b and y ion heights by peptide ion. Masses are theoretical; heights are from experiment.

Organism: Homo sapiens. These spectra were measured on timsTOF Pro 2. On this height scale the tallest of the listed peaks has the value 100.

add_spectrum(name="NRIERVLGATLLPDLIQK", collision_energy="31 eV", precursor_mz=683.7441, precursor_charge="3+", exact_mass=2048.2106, mz_values=[388.255, 441.269, 501.340, 555.823, 612.365, 668.907, 713.419, 774.946, 888.031, 890.041, 952.060, 1281.778], intensity_values=[31, 53, 72, 59, 98, 100, 58, 82, 60, 41, 52, 56], assignment=["y3", "b7(2+)", "y4", "b10(2+)", "b11(2+)", "b12(2+)", "y6", "b14(2+)", "b16(2+)", "y16(2+)", "b17(2+)", "y12"])

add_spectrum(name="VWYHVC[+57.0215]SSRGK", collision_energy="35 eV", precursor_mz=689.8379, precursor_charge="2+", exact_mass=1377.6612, mz_values=[449.218, 534.299, 586.277, 685.346, 694.330, 793.398, 845.376, 930.457, 932.408, 1019.440, 1093.521, 1232.563], intensity_values=[46, 63, 52, 91, 61, 100, 42, 53, 41, 57, 33, 19], assignment=["b3", "y5", "b4", "b5", "y6", "y7", "b6", "y8", "b7", "b8", "y9", "b10"])

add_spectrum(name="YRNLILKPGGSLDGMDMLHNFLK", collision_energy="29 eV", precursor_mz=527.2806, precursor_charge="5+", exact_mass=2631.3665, mz_values=[434.215, 521.308, 547.299, 656.890, 658.367, 660.383, 660.807, 773.467, 817.887, 866.413], intensity_values=[68, 56, 91, 94, 44, 39, 100, 78, 80, 71], assignment=["b3", "y4", "b4", "b12(2+)", "y5", "b5", "y11(2+)", "b6", "y15(2+)", "y16(2+)"])

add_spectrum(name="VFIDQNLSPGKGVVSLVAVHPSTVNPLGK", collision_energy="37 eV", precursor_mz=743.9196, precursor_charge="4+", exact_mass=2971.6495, mz_values=[247.144, 414.271, 456.761, 475.255, 525.291, 528.314, 574.825, 603.314, 659.878, 716.420, 717.357, 759.936, 809.470, 815.462, 830.441, 887.515, 912.515, 1014.525, 1028.599, 1049.574, 1072.115, 1148.642, 1185.679, 1256.663, 1318.748], intensity_values=[50, 93, 76, 43, 75, 87, 83, 80, 91, 79, 48, 81, 93, 84, 37, 100, 88, 19, 97, 72, 86, 25, 37, 27, 26], assignment=["b2", "y4", "y9(2+)", "b4", "y10(2+)", "y5", "y11(2+)", "b5", "y13(2+)", "y14(2+)", "b6", "y15(2+)", "y16(2+)", "y8", "b7", "y18(2+)", "y9", "b9", "y21(2+)", "y10", "y22(2+)", "y11", "y24(2+)", "b12", "y13"])

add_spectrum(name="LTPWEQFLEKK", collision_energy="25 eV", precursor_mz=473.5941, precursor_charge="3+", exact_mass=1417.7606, mz_values=[332.705, 517.334, 602.822, 653.346, 755.372, 902.441, 921.504, 1107.583], intensity_values=[100, 81, 88, 74, 62, 50, 50, 32], assignment=["y5(2+)", "y4", "y9(2+)", "y10(2+)", "b6", "b7", "y7", "y8"])

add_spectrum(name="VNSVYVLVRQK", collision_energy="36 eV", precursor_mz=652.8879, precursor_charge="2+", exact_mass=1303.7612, mz_values=[301.151, 400.219, 431.272, 530.341, 563.282, 643.425, 742.493, 905.557, 1004.625, 1030.604, 1091.657, 1158.663, 1205.700], intensity_values=[93, 60, 40, 33, 61, 70, 51, 100, 62, 26, 39, 16, 41], assignment=["b3", "b4", "y3", "y4", "b5", "y5", "y6", "y7", "y8", "b9", "y9", "b10", "y10"])

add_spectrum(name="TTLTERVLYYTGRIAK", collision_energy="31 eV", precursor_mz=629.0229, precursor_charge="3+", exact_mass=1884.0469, mz_values=[331.234, 404.737, 417.234, 457.769, 486.269, 539.301, 542.811, 544.357, 645.404, 670.396, 699.867, 702.378, 734.917, 785.441, 801.446, 808.468, 834.459, 841.983, 869.978, 892.507, 914.531, 971.531, 1077.594, 1084.615, 1183.683, 1240.657], intensity_values=[24, 52, 15, 25, 28, 45, 29, 37, 51, 23, 8, 29, 27, 100, 43, 33, 17, 65, 24, 31, 33, 43, 47, 13, 14, 6], assignment=["y3", "y7(2+)", "b4", "b8(2+)", "y8(2+)", "b9(2+)", "y9(2+)", "y5", "y6", "y11(2+)", "b12(2+)", "b6", "y12(2+)", "y13(2+)", "b7", "y7", "b14(2+)", "y14(2+)", "b15(2+)", "y15(2+)", "b8", "y8", "b9", "y9", "y10", "b10"])

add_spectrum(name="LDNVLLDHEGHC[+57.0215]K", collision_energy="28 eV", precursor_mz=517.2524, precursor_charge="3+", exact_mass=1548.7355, mz_values=[384.166, 441.680, 442.230, 498.222, 501.224, 553.777, 554.764, 604.298, 630.266, 661.320, 718.833, 767.325, 783.425, 882.352, 995.436, 1108.520], intensity_values=[41, 35, 38, 31, 38, 31, 100, 28, 20, 36, 27, 38, 17, 22, 23, 21], assignment=["y6(2+)", "y7(2+)", "b4", "y8(2+)", "y4", "b10(2+)", "y9(2+)", "y10(2+)", "y5", "y11(2+)", "y12(2+)", "y6", "b7", "y7", "y8", "y9"])

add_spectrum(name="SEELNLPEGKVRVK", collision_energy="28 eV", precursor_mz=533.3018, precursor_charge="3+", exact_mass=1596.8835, mz_values=[217.082, 346.124, 402.282, 456.785, 459.209, 501.351, 513.327, 549.277, 570.348, 626.890, 629.446, 686.336, 686.467, 691.412, 755.933, 815.510, 912.562, 1025.647, 1139.690], intensity_values=[33, 35, 25, 47, 16, 33, 40, 3, 100, 91, 30, 18, 35, 44, 43, 29, 62, 25, 32], assignment=["b2", "b3", "y3", "y8(2+)", "b4", "y4", "y9(2+)", "b10(2+)", "y10(2+)", "y11(2+)", "y5", "b6", "y6", "y12(2+)", "y13(2+)", "y7", "y8", "y9", "y10"])